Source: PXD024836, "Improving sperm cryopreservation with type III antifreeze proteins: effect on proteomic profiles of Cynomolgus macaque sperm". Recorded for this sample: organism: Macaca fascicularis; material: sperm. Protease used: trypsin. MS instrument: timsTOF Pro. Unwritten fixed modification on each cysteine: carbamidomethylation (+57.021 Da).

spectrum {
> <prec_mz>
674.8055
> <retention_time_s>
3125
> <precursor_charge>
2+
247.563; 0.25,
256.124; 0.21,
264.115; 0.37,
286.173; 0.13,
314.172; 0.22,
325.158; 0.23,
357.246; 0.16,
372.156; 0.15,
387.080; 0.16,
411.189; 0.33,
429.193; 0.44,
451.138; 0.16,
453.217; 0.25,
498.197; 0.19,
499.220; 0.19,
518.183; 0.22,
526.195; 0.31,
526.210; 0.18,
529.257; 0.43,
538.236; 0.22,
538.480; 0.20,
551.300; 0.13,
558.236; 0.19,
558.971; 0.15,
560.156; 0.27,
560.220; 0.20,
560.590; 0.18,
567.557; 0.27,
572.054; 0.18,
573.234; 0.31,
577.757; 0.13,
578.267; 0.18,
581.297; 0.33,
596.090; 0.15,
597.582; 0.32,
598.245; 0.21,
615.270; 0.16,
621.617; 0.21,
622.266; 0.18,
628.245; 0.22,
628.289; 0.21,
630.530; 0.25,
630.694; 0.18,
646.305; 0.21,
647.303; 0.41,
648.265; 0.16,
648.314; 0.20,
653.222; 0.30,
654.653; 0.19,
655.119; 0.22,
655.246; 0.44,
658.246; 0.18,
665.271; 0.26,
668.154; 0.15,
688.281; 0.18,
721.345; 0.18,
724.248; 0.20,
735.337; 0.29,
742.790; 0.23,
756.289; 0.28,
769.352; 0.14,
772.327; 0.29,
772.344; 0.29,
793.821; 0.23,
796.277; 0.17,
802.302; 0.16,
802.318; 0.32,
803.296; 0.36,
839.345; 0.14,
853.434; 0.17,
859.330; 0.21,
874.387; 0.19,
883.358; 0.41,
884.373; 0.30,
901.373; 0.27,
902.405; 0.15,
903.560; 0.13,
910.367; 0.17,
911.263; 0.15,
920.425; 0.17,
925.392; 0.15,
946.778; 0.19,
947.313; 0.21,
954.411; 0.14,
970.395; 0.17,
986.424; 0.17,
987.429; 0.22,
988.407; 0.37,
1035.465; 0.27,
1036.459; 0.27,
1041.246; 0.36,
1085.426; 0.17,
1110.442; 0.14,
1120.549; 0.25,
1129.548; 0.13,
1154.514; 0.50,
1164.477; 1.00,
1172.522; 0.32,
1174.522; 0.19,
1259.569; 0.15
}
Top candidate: AIEDWSHFVSSA
Posterior probability: 99%
Mods: none | Monoisotopic mass: 1347.6095 Da | Observed mass: 1347.596 Da
Fragment ions:
y_3 264.115
a_3 286.173
b_3 314.172
b_4-H2O 411.189
b_4 429.193
EDWS internal 518.183
DWSH internal 526.195
WSHF internal 558.236
b_10-H2O++ 577.757
b_5 615.270
y_6 647.303
b_7 839.345
y_8-H2O 902.405
y_8 920.425
b_8 986.424
y_9 1035.465
b_10-H2O 1154.514
y_10 1164.477
b_10 1172.522
b_11 1259.569